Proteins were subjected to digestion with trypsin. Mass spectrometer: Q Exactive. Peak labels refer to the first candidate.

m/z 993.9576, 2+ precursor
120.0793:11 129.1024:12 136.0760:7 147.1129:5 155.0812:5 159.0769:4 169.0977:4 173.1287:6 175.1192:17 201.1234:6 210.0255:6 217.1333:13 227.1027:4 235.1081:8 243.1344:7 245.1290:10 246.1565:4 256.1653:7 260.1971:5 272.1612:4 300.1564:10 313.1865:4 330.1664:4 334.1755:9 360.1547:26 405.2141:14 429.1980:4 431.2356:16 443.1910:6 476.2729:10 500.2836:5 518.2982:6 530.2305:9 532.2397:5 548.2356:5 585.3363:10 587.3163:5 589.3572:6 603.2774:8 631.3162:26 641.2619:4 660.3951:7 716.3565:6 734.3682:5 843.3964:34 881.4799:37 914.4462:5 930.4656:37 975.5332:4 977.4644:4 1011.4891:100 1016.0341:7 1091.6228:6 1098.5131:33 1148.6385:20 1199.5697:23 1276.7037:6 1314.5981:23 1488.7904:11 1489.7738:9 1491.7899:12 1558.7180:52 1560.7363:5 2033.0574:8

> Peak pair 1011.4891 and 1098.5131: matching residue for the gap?
The spacing of 87.0240 matches serine (S), whose residue mass is 87.0320.

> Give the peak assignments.
175.1192 → y1
246.1565 → y2
431.2356 → y4
631.3162 → y6
843.3964 → y8
1011.4891 → y10
1098.5131 → y11
1199.5697 → y12
1314.5981 → y13
1558.7180 → y15
300.1564 → b3
429.1980 → b4
159.0769 → a2
272.1612 → a3
169.0977 → PA internal
217.1333 → PF-CO internal
227.1027 → EP internal
243.1344 → LE internal
245.1290 → PF internal
360.1547 → PFD internal
548.2356 → PFDTS internal
120.0793 → immonium F

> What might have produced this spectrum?
ADLEPFDTSPAPDAEGQAR
Chance of being right: 99%

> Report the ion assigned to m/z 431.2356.
That peak, m/z 431.2356, is y4: the last 4 residues (GQAR), charge 1+.

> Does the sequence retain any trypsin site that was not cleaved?
Zero missed sites.

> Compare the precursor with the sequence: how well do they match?
The m/z should be 993.9556 in theory, so the error is +2.0 ppm.

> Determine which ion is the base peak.
m/z 1011.4891: y10, the last 10 residues (PAPDAEGQAR), charge 1+.